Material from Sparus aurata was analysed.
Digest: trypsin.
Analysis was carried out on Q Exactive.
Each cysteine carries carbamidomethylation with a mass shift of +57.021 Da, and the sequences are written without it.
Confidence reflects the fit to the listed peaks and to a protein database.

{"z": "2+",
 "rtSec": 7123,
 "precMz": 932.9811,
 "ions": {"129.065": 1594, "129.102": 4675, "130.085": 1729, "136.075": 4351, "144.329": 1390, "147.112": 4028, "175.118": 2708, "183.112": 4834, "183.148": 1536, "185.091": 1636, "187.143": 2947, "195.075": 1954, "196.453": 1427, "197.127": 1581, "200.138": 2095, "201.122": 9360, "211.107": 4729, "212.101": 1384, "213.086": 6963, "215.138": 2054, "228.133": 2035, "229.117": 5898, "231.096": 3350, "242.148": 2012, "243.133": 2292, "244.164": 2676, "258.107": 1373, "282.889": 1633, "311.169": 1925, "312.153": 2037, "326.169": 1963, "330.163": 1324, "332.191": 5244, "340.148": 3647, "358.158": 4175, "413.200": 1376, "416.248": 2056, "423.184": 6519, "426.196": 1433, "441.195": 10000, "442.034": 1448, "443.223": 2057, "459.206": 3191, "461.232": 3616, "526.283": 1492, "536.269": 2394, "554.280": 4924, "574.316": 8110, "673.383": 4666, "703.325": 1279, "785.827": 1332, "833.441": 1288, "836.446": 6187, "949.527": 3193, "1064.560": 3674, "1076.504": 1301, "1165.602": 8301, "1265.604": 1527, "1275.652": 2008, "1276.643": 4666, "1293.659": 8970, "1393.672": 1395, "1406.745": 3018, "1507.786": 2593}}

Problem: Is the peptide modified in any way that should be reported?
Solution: No modification to report.

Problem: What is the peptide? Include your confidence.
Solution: EVETIQTDIYVLEGQK
P(correct): 99%

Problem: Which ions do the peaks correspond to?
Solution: y1+ (147.112); y3+ (332.191); y4+ (461.232); y5+ (574.316); y6+ (673.383); y7+ (836.446); y8+ (949.527); y9+ (1064.560); y10+ (1165.602); y11+ (1293.659); y12+ (1406.745); y13+ (1507.786); b2+ (229.117); b3+ (358.158); b4+ (459.206); y1-H2O+ (129.102); y1-NH3+ (130.085); y4-H2O+ (443.223); y11-H2O+ (1275.652); y11-NH3+ (1276.643); b2-H2O+ (211.107); b3-H2O+ (340.148); b4-H2O+ (441.195); b5-H2O+ (554.280); a2+ (201.122); a3+ (330.163); int. TI-CO (187.143); int. TI-H2O (197.127); int. ET-H2O (213.086); int. TI (215.138); int. ET (231.096); int. IQ (242.148); int. LE (243.133); Imm-Y (136.075)

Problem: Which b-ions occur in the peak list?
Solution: b2, b3 and b4.